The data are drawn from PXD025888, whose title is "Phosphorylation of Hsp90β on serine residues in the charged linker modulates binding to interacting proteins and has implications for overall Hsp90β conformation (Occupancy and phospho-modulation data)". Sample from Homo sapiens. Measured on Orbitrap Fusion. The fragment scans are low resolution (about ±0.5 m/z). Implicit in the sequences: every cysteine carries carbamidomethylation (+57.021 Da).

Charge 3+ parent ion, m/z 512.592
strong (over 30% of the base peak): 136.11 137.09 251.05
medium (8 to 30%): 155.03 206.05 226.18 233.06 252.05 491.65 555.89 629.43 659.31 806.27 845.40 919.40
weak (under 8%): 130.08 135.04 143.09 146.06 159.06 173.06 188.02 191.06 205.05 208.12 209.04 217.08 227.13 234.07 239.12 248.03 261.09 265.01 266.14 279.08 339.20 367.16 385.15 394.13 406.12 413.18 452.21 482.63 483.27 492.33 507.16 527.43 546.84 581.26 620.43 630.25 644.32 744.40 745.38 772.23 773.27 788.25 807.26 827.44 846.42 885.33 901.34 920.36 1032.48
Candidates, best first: {"DYFGAHTYELLAK[+8.0142]": "very strong"}
Modifications: a heavy SILAC label on K13 | Share of listed intensity explained: 50% | Bonds covered: 11 of 12 | Protein: 6-phosphogluconate dehydrogenase, decarboxylating (PGD, P52209) | Species: Homo sapiens | Observed mass: 1534.754 Da | Residues whose order the peaks leave open: D1-Y2
What each peak is:
ion	m/z
imm. Y	136.11
y1	155.03
y2-H2O	208.12
y2	226.18
a2	251.05
b2-H2O	261.09
b2	279.08
y3	339.20
y4	452.21
y8++	491.65
y9++	527.43
y10++	555.89
y5	581.26
y11++	629.43
y6	744.40
y6 isotope	745.38
y7	845.40
y7 isotope	846.42